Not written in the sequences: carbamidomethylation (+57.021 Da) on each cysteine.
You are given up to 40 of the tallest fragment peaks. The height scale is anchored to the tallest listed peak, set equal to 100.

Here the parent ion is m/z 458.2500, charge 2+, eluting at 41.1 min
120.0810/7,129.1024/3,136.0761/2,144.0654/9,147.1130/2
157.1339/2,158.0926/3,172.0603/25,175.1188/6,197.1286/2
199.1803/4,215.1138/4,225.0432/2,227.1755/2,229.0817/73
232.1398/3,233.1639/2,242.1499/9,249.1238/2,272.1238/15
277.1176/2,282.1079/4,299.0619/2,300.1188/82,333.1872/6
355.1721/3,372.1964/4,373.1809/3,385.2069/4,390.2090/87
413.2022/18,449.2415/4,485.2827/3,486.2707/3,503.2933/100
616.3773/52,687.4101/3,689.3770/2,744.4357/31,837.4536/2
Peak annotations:
y1: 175.12
y2: 232.14
y3: 333.19
y4: 390.21
y5: 503.29
y6: 616.38
y7: 687.41
y8: 744.44
b1: 172.06
b2: 229.08
b3: 300.12
b4: 413.20
y1-NH3: 158.09
y2-NH3: 215.11
y4-H2O: 372.20
y4-NH3: 373.18
y5-H2O: 485.28
y5-NH3: 486.27
b3-H2O: 282.11
a1: 144.07
a3: 272.12
a4: 385.21
precursor-H2O^2: 449.24
int(IL-CO): 199.18
int(IL): 227.18
int(GAI): 242.15
Proposed sequence: (ac)-EGAILGTGR (secure, 99%)
PTMs: acetylation on the N-terminus; Elemental formula: C38H66N12O14; Calculated monoisotopic mass: 914.4821 Da; Error: +3.6 ppm; Backbone bonds with an ion: 8 of 8; Taxon: Homo sapiens; Order not shown by the fragments: none

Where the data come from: The origin of the sample is Homo sapiens. Digest: trypsin. The method of fragmentation was HCD.